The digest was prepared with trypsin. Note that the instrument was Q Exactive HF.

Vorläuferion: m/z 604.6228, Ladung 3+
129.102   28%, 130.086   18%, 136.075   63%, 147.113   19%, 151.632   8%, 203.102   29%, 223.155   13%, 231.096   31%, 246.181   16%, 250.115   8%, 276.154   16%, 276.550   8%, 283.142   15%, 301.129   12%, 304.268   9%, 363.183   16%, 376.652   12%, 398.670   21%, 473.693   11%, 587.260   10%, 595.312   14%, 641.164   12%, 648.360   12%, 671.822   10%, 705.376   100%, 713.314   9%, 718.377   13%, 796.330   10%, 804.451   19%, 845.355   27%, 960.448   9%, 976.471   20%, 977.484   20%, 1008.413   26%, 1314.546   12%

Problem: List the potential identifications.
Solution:
- YHTNAGSNYVGATISEK	99%

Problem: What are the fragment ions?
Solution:
y1-H2O: 129.102
y1-NH3: 130.086
Y immonium: 136.075
y1: 147.113
y2: 276.154
b2: 301.129
y3: 363.183
b5: 587.260
y6: 648.360
y7: 705.376
y8: 804.451
b8: 845.355
b9: 1008.413

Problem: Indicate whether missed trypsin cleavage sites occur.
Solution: Count: 0.

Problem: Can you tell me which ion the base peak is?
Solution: The m/z 705.376 peak is y7, meaning the last 7 residues (GATISEK), charge 1+.

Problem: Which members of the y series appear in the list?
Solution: y1, y2, y3, y6, y7 and y8.